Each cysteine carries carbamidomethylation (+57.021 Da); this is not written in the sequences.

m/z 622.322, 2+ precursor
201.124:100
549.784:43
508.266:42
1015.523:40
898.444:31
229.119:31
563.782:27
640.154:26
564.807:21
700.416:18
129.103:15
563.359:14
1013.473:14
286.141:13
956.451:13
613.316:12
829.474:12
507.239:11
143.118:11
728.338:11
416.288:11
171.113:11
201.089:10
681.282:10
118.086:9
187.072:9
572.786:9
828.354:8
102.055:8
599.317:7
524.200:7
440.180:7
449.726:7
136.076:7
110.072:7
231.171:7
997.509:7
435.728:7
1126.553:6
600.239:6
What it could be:
* DLGEEHFKGLV - 99%
Explained intensity: 69%; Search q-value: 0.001; Protein: Albumin (ALB, P02769); Location: 37-47; Taxon: Bos taurus; Neutral mass: 1242.629 Da; Residues the ladder does not order: none
Annotated peaks:
- 118.086: y1
- 231.171: y2
- 416.288: y4
- 563.359: y5
- 700.416: y6
- 1015.523: y9
- 508.266: y9(2+)
- 564.807: y10(2+)
- 229.119: b2
- 286.141: b3
- 681.282: b6
- 828.354: b7
- 956.451: b8
- 1013.473: b9
- 507.239: b9(2+)
- 1126.553: b10
- 563.782: b10(2+)
- 997.509: y9-18
- 201.124: a2
- 613.316: precursor-18(2+)
- 143.118: internal-LG-28
- 171.113: internal-LG
- 187.072: internal-GE
- 102.055: imm(E)
- 110.072: imm(H)

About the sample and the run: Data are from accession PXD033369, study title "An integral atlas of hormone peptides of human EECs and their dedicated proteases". Organism(s): Homo sapiens. Recorded for this sample: genotype: wild type. A protease was not used on the sample before the peptides were measured. MS/MS acquired on Orbitrap Exploris 480.